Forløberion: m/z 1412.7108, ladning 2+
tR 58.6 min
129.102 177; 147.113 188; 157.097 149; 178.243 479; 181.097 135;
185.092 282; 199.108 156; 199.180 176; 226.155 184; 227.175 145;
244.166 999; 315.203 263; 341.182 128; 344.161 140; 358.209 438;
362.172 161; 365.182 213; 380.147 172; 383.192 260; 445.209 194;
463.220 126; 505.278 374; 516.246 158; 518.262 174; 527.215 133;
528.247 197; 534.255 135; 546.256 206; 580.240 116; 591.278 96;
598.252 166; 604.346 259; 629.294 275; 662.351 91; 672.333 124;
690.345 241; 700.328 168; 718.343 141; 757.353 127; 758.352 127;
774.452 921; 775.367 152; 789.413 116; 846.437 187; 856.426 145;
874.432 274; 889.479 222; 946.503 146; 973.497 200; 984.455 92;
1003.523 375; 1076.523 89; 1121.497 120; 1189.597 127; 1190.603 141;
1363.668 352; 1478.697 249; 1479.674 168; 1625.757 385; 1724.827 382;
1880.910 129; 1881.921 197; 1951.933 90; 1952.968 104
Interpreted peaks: 147.113 -> y1, 244.166 -> y2, 358.209 -> y3, 505.278 -> y4, 604.346 -> y5, 774.452 -> y7, 889.479 -> y8, 946.503 -> y9, 1003.523 -> y10, 1189.597 -> y11, 1363.668 -> y13, 1478.697 -> y14, 1625.757 -> y15, 1724.827 -> y16, 1880.910 -> y18, 1951.933 -> y19, 227.175 -> b2, 129.102 -> y1-H2O, 226.155 -> y2-H2O, 341.182 -> y3-NH3, 199.180 -> a2, 157.097 -> internal-GV, 181.097 -> internal-PT-H2O, 185.092 -> internal-PS, 199.108 -> internal-PT, 344.161 -> internal-PTY-H2O, 362.172 -> internal-PTY, 383.192 -> internal-PSPT, 463.220 -> internal-PTYT, 534.255 -> internal-PTYTA, 546.256 -> internal-PSPTY, 591.278 -> internal-PTYTAG, 1190.603 -> y11 iso1, 1881.921 -> y18 iso1
Rank 1: LIPSPTYTAGVVFDSSWGGN(deam)GLVFNPK
Est. probability: 99%
Modifications: deamidation on N20; Elemental formula: C132H194N30O39; Calculated mass: 2823.4119 Da; Bonds covered: 17 of 26; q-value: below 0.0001; Measured neutral mass: 2823.407 Da

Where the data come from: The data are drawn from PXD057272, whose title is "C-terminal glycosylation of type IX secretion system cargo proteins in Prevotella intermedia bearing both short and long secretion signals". Species of origin: Prevotella intermedia ATCC 25611 = DSM 20706. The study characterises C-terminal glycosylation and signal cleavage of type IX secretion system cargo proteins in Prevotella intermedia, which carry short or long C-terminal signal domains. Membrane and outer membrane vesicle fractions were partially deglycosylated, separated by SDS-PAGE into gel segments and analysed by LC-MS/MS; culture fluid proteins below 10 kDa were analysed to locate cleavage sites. Conditions of this sample: strain: ATCC 25611; medium: brain-heart infusion and tryptic soy broth with hemin, vitamin K and cysteine; time: 24 h growth. The peptides result from digestion with trypsin. Instrument of acquisition: Orbitrap Fusion Lumos.